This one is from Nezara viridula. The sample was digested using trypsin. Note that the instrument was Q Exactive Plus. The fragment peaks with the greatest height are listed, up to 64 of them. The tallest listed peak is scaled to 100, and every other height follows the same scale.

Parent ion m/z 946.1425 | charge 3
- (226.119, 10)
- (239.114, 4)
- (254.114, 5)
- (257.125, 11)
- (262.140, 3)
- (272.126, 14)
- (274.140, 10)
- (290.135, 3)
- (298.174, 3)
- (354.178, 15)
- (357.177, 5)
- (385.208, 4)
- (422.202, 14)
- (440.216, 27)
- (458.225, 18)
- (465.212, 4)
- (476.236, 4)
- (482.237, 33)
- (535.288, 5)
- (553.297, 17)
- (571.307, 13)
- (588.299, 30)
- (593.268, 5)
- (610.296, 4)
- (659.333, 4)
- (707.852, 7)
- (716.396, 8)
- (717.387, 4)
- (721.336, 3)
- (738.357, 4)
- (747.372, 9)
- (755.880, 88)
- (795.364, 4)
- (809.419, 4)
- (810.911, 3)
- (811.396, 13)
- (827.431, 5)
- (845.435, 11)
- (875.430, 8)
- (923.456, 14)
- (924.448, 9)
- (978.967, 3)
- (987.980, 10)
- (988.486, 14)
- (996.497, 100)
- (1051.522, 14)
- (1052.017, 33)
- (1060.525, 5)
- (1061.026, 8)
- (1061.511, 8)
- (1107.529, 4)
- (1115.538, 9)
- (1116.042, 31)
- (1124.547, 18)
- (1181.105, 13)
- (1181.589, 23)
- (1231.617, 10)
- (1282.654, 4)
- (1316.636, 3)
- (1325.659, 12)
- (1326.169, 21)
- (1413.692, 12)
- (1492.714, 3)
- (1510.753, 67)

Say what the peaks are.
226.119 [internal QP] | 257.125 [internal QQ] | 262.140 [y2] | 272.126 [internal STT-H2O] | 274.140 [b3] | 290.135 [internal STT] | 354.178 [internal QQP] | 357.177 [b4-H2O] | 458.225 [b5-H2O] | 476.236 [b5] | 482.237 [internal QQPQ] | 571.307 [b6-H2O] | 588.299 [y5] | 716.396 [y6] | 717.387 [b7] | 747.372 [y13-NH3^2+] | 755.880 [y13^2+] | 810.911 [y14-H2O^2+] | 811.396 [y14-NH3^2+] | 827.431 [b8-H2O] | 845.435 [b8] | 875.430 [y15-NH3^2+] | 987.980 [y17-NH3^2+] | 988.486 [y17-NH3^2+ isotope] | 996.497 [y17^2+] | 1051.522 [y18-H2O^2+] | 1052.017 [y18-NH3^2+] | 1060.525 [y18^2+] | 1061.026 [y18^2+ isotope] | 1115.538 [y19-H2O^2+] | 1124.547 [y19^2+] | 1181.105 [y20^2+] | 1181.589 [b11-NH3] | 1231.617 [y21^2+] | 1316.636 [y11] | 1325.659 [y23^2+] | 1326.169 [y23^2+ isotope] | 1413.692 [y12] | 1510.753 [y13]

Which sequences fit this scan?
1. SVSTTIQQPQQQPPSQQQEKPTQDK (0.99)

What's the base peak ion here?
Ion y17^2+ is the peak at m/z 996.497: the last 17 residues (PQQQPPSQQQEKPTQDK), charge 2+.

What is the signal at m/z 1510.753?
m/z: 1510.753 | Ion: y13 | Description: the last 13 residues (PPSQQQEKPTQDK), charge 1+

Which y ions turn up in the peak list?
y2, y5, y6, y11, y12, y13, y17, y18, y19, y20, y21 and y23.